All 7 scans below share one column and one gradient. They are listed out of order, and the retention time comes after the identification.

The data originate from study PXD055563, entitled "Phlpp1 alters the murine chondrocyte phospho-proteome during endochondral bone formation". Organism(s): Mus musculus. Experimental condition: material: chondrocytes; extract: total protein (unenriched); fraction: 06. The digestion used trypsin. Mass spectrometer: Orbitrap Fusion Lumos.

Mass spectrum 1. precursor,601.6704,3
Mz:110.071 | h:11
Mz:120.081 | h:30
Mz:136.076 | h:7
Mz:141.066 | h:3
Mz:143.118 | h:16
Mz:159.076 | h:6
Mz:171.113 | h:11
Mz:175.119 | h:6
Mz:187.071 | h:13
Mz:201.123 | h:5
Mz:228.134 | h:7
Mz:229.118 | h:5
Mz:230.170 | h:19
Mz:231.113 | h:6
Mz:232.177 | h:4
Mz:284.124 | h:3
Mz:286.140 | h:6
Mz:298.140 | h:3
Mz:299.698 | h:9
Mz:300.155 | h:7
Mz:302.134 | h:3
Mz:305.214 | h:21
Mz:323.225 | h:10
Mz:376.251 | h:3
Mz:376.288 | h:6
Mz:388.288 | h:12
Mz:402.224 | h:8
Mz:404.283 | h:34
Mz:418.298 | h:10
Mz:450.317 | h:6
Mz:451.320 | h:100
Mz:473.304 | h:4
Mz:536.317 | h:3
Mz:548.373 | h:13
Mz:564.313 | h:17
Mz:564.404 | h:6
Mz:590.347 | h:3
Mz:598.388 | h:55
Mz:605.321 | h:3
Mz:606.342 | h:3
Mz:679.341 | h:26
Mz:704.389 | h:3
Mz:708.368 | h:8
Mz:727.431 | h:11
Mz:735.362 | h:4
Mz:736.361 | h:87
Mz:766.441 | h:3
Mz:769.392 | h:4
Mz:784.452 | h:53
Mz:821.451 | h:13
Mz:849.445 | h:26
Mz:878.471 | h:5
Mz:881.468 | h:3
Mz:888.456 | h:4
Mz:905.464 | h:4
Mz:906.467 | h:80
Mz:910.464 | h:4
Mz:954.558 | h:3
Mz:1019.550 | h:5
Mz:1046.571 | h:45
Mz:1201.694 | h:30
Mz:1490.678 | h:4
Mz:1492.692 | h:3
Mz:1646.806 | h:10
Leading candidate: [TMTpro]-VC[Carbamidomethyl]N[Deamidated]GIGIGEFK[TMTpro]
Chance of being right: 0.99
Marked peaks: y(1)+ = 451.320, b(4)+ = 736.361, b(6)+ = 906.467, y(2)+ = 598.388, y(4)+ = 784.452, b(1)+ = 404.283, immonium F = 120.081, b(3)+ = 679.341, b(5)+ = 849.445, whole tag = 305.214, b(2)+ = 564.313, internal-GI-CO = 143.118, a(5)+ = 821.451, internal-GE = 187.071, internal-GI = 171.113, y(3)+ = 727.431, y(2)++ = 299.698, a(4)+ = 708.368, internal-IGE = 300.155, internal-GIG = 228.134, a(1)+ = 376.288, internal-N[Deamidated]GI = 286.140, internal-GE-CO = 159.076, a(6)+ = 878.471, b(7)+ = 1019.550, b(6)-H2O+ = 888.456, y(4)-H2O+ = 766.441, y(6)+ = 954.558, a(2)+ = 536.317
Retention time: 93.8 min

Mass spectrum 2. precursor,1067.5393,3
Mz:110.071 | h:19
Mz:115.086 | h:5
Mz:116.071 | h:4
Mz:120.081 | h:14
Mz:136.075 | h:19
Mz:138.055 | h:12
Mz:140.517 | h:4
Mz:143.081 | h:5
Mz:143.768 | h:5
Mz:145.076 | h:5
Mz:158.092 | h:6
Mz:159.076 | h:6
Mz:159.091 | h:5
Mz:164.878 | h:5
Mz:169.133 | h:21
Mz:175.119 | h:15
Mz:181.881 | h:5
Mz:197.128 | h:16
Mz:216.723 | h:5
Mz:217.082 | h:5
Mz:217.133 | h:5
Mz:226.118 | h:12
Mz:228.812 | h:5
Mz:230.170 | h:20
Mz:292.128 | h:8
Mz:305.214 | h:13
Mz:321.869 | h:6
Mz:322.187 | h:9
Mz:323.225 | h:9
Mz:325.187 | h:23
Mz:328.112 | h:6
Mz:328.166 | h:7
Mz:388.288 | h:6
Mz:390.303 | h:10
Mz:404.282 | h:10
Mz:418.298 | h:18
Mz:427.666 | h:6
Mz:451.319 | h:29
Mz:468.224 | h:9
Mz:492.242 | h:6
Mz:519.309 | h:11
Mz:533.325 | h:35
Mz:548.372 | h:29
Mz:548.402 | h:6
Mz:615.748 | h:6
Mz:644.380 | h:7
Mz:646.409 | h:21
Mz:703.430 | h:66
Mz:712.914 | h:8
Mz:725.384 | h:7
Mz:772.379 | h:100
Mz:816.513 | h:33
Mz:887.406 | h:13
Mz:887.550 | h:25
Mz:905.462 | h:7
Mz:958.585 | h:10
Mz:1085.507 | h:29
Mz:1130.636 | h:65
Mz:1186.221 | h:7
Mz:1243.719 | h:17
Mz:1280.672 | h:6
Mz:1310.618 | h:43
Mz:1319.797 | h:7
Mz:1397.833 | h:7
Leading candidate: [TMTpro]-LDIGLAAGDIPVQYC[Carbamidomethyl]PQPTN[Deamidated]GMVYFR
Chance of being right: 0.99
Marked peaks: y(6)+ = 772.379, b(4)+ = 703.430, b(9)+ = 1130.636, y(11)+ = 1310.618, b(2)+ = 533.325, b(5)+ = 816.513, y(9)+ = 1085.507, b(6)+ = 887.550, internal-PVQ = 325.187, b(3)+ = 646.409, internal-PV-CO = 169.133, immonium Y = 136.075, b(1)+ = 418.298, b(10)+ = 1243.719, internal-PV = 197.128, y(1)+ = 175.119, immonium F = 120.081, y(7)+ = 887.406, whole tag = 305.214, internal-PQ = 226.118, b(7)+ = 958.585, a(1)+ = 390.303, y(2)+ = 322.187, y(3)-NH3+ = 468.224, internal-QY = 292.128, y(1)-NH3+ = 158.092, internal-AA = 143.081, internal-AA-CO = 115.086, internal-TN[Deamidated] = 217.082
Retention time: 119.0 min

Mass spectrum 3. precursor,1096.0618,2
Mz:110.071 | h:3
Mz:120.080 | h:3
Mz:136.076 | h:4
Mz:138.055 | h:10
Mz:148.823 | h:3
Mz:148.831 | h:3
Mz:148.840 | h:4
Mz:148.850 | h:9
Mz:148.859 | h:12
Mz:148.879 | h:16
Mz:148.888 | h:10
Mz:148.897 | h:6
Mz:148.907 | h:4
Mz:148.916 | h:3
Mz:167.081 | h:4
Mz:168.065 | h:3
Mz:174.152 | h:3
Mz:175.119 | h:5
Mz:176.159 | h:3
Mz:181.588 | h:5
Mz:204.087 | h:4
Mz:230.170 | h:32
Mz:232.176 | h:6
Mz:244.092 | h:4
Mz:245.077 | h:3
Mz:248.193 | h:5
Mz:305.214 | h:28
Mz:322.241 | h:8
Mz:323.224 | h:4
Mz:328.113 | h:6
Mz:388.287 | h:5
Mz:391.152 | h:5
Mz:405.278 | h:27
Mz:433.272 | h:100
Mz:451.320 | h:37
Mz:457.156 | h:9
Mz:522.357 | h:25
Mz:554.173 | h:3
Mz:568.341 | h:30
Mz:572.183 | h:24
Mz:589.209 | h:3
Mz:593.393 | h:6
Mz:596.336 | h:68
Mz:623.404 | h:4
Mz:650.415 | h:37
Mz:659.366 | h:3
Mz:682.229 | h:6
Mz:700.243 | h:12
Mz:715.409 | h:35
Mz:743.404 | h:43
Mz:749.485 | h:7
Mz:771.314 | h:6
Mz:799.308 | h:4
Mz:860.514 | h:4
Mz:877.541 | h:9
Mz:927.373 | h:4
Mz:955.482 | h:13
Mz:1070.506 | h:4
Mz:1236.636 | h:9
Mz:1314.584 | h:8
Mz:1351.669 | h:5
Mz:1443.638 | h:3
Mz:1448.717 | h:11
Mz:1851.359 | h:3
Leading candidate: [TMTpro]-QYFPN[Deamidated]DEDQVGAAK[TMTpro]
Chance of being right: 0.99
Marked peaks: b(1)+ = 433.272, b(2)+ = 596.336, b(3)+ = 743.404, y(4)+ = 650.415, y(1)+ = 451.320, a(3)+ = 715.409, a(2)+ = 568.341, whole tag = 305.214, a(1)+ = 405.278, y(2)+ = 522.357, internal-PN[Deamidated]DED = 572.183, b(5)+ = 955.482, internal-PN[Deamidated]DEDQ = 700.243, y(11)+ = 1448.717, internal-PN[Deamidated]DE = 457.156, y(9)+ = 1236.636, y(6)+ = 877.541, b(8)+ = 1314.584, y(5)+ = 749.485, internal-PN[Deamidated]D = 328.113, y(3)+ = 593.393, y(10)+ = 1351.669, internal-DQ = 244.092, b(6)+ = 1070.506, y(6)-NH3+ = 860.514, immonium Y = 136.076, immonium F = 120.080, internal-DE = 245.077
Retention time: 74.2 min

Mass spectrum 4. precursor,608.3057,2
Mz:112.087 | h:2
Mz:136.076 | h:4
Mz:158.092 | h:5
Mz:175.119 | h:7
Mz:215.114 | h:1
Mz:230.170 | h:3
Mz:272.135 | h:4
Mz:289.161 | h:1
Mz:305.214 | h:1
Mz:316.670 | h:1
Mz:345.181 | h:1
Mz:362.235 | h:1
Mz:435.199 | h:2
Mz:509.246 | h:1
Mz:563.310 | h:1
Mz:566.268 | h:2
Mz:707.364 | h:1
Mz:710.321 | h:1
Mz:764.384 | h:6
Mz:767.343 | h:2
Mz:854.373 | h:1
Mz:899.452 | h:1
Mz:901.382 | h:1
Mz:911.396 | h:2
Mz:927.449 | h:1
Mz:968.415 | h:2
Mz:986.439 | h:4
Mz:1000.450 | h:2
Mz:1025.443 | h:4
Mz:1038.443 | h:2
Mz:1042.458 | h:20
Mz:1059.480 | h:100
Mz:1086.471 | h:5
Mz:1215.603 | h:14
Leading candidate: [TMTpro]-GSGGSGGYGGR
Chance of being right: 0.99
Marked peaks: prec+ = 1215.603, y(1)+ = 175.119, b(7)+ = 764.384, y(1)-NH3+ = 158.092, immonium Y = 136.076, y(3)-NH3+ = 272.135, y(6)+ = 566.268, y(9)+ = 767.343, immonium R-NH3 = 112.087, y(4)-NH3+ = 435.199, b(1)+ = 362.235, b(4)+ = 563.310, y(5)+ = 509.246, y(2)-NH3+ = 215.114, y(10)+ = 854.373, a(8)+ = 899.452, b(8)+ = 927.449, y(3)+ = 289.161, y(8)+ = 710.321, b(6)+ = 707.364, whole tag = 305.214
Retention time: 21.0 min

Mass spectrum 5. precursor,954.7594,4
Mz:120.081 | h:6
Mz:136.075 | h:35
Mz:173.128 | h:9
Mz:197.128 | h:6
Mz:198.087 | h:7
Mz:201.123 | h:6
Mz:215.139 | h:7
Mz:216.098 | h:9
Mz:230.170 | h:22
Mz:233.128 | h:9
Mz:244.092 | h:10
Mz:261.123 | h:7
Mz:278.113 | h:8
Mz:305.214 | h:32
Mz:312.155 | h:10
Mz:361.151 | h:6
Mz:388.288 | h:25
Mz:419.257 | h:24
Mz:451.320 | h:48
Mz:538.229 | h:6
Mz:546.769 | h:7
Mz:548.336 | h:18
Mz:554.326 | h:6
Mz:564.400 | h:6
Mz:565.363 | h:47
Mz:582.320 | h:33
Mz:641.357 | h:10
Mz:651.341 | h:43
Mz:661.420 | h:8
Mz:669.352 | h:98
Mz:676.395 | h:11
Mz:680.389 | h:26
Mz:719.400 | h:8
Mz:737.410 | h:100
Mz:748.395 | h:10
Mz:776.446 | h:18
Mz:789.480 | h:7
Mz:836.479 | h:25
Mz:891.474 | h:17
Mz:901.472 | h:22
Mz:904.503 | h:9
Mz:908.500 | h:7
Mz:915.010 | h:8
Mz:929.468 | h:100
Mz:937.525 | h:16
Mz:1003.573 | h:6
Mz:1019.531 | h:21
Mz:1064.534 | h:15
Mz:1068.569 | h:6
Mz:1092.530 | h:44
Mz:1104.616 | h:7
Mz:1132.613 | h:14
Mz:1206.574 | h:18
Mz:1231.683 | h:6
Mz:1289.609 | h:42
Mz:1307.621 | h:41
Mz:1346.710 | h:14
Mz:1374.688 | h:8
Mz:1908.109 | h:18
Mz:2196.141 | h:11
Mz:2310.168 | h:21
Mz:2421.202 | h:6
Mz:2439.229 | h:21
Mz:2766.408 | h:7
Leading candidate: [TMTpro]-NYSPYYNTIDDLK[TMTpro]DQIVDLTVGN[Deamidated]NK[TMTpro]
Chance of being right: 0.99
Marked peaks: b(5)+ = 929.468, y(4)+ = 737.410, b(3)+ = 669.352, y(1)+ = 451.320, y(2)+ = 565.363, b(6)+ = 1092.530, b(3)-H2O+ = 651.341, b(8)-H2O+ = 1289.609, b(8)+ = 1307.621, immonium Y = 136.075, b(2)+ = 582.320, whole tag = 305.214, y(3)+ = 680.389, y(5)+ = 836.479, b(1)+ = 419.257, a(5)+ = 901.472, b(15)+ = 2439.229, y(2)-NH3+ = 548.336, internal-DDLK[TMTpro] = 776.446, b(7)+ = 1206.574, y(6)+ = 937.525, a(6)+ = 1064.534, internal-K[TMTpro]DQ = 676.395, b(13)+ = 2196.141, b(4)-H2O+ = 748.395, internal-DQ = 244.092, a(3)+ = 641.357, internal-NT = 216.098, internal-PY-CO = 233.128, internal-TV-CO = 173.128, y(4)-H2O+ = 719.400, internal-DLK[TMTpro] = 661.420, internal-YN = 278.113, internal-LK[TMTpro]DQ = 789.480, b(18)+ = 2766.408, internal-NT-H2O = 198.087, internal-PY = 261.123, internal-TI = 215.139, internal-TV = 201.123, b(15)-H2O+ = 2421.202, internal-PYYN = 538.229, internal-TI-H2O = 197.128, a(2)+ = 554.326
Retention time: 125.0 min

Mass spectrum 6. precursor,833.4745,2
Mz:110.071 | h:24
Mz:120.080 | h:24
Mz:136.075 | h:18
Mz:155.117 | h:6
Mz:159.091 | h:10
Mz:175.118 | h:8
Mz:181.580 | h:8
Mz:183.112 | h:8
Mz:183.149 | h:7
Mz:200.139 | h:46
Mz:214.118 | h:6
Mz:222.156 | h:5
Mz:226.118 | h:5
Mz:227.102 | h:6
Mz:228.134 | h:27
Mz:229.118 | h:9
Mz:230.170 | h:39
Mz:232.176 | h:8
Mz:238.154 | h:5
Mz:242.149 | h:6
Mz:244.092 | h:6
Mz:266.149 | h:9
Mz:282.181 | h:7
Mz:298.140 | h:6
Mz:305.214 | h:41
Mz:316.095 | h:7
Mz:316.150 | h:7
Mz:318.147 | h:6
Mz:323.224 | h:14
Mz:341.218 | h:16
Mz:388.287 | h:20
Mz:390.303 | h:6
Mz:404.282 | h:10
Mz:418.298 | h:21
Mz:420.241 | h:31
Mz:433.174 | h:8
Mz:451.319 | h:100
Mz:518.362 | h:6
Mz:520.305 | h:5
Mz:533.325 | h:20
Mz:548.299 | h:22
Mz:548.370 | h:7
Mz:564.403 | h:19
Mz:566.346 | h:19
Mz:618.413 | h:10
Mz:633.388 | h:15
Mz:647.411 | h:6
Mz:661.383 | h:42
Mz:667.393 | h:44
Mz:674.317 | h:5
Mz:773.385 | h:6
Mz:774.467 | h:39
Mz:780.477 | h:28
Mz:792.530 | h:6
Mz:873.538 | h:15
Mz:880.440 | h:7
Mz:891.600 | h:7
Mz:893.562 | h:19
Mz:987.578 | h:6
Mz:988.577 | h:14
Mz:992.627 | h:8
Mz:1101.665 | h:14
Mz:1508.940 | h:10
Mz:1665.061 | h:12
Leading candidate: NLLDSMVLITDK[TMTpro]
Chance of being right: 0.99
Marked peaks: y(1)+ = 451.319, a(2)+ = 200.139, y(3)+ = 667.393, whole tag = 305.214, y(4)+ = 780.477, b(2)+ = 228.134, y(2)+ = 566.346, y(5)+ = 893.562, b(3)+ = 341.218, y(6)+ = 992.627, internal-DSMV = 433.174, internal-LDS = 316.150, internal-SMV = 318.147, internal-LDS-H2O = 298.140, b(7)+ = 773.385, b(6)+ = 674.317
Retention time: 114.0 min

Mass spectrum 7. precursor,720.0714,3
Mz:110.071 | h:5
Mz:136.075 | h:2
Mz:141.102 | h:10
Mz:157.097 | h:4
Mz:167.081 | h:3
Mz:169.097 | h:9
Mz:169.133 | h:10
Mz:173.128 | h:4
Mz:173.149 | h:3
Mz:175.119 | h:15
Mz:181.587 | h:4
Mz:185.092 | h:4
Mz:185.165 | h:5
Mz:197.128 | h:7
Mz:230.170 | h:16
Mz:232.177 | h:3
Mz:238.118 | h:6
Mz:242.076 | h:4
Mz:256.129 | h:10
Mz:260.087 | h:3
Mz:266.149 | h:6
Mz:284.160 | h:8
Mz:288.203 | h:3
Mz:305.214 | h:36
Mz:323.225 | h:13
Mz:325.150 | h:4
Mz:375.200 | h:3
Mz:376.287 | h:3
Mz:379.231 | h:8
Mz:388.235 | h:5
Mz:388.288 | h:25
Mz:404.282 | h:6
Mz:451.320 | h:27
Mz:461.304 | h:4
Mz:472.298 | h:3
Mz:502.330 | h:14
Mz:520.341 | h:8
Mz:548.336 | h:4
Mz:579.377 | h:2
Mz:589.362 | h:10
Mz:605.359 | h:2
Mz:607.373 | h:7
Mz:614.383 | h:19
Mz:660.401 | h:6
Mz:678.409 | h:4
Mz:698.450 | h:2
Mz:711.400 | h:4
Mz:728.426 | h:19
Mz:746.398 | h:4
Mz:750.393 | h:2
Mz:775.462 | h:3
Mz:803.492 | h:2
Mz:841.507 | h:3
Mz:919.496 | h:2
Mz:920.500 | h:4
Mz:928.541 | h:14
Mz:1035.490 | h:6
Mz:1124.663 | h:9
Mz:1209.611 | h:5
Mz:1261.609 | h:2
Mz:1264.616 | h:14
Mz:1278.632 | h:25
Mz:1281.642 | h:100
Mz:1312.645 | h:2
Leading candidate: GDSPASSK[TMTpro]PVSINYK[TMTpro]
Chance of being right: 0.99
Marked peaks: whole tag = 305.214, y(1)+ = 451.320, y(3)+ = 728.426, y(2)+ = 614.383, y(5)+ = 928.541, y(7)+ = 1124.663, y(3)-NH3+ = 711.400, b(3)-H2O+ = 242.076, b(3)+ = 260.087, y(4)+ = 841.507, immonium Y = 136.075
Retention time: 61.5 min